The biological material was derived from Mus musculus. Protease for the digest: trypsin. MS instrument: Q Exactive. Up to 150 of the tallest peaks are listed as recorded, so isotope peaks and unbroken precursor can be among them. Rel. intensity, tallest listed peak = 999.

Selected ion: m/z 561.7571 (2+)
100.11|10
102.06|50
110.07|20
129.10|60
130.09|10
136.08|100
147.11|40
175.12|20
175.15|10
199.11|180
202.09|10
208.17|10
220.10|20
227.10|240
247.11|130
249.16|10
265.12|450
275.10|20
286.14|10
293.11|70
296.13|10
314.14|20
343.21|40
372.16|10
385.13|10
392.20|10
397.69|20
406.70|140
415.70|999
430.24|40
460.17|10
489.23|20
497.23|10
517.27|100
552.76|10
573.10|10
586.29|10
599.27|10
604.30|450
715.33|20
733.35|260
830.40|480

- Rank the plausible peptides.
  EYPESSSPAR 99%

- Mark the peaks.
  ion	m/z
y1	175.12
y3	343.21
y4	430.24
y5	517.27
y6	604.30
y7	733.35
y8	830.40
y8 2+	415.70
y9 2+	497.23
b2	293.11
y6-H2O	586.29
y7-H2O	715.33
y8-H2O 2+	406.70
b2-H2O	275.10
b3-H2O	372.16
a1	102.06
a2	265.12
internal PE-CO	199.11
internal PE	227.10
internal PES-H2O	296.13
internal PES	314.14
immonium Y	136.08